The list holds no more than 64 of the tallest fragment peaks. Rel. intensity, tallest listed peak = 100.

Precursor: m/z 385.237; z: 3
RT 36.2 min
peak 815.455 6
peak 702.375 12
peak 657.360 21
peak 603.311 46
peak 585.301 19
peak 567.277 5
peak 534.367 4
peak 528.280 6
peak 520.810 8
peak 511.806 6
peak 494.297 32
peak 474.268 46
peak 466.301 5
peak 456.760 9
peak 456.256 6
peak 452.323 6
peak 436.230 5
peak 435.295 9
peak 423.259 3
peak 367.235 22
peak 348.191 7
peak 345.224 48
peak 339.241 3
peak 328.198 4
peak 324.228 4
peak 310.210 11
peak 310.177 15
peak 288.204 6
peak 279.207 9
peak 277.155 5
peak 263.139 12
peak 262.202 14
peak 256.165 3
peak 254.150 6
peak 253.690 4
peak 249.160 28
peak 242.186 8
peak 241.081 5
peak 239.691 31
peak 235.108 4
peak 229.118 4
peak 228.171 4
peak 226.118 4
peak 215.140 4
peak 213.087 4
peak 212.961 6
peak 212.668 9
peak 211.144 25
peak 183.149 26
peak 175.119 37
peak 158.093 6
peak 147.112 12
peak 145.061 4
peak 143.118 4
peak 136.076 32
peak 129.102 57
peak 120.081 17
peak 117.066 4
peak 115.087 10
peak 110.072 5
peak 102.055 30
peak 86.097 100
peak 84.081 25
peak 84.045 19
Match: LKPLVEEGLR
P(correct): 99%
Chemical formula: C52H92N14O15
Calculated mass: 1152.6867 Da
Matched intensity: 54%
Backbone bonds with an ion: 9 of 9
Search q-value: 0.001
Protein match: Delta-aminolevulinic acid dehydratase (ALAD, Q58DK5)
Protein positions: 65-74
Organism: Bos taurus
Observed mass: 1152.689 Da
Interpreted peaks: 84.045 is E-18 immonium; 84.081 is K-17 immonium; 86.097 is L/I immonium; 102.055 is E immonium; 158.093 is y1-17; 175.119 is y1; 183.149 is PL-28 internal; 211.144 is PL internal; 229.118 is VE internal; 242.186 is b2; 288.204 is y2; 328.198 is y3-17; 339.241 is b3; 345.224 is y3; 435.295 is b4-17; 452.323 is b4; 456.256 is y4-18; 456.760 is y8^2+; 474.268 is y4; 511.806 is y9-18^2+; 520.810 is y9^2+; 534.367 is b5-17; 585.301 is y5-18; 603.311 is y5; 702.375 is y6; 815.455 is y7

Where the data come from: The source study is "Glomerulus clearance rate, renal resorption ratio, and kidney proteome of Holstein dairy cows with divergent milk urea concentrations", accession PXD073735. The sample originates from Bos taurus. The sample: strain: German Holstein; material: kidney cortex and medulla; medium: total mixed ration, 15% crude protein. Cleavage enzyme: trypsin. MS/MS acquired on Q Exactive HF.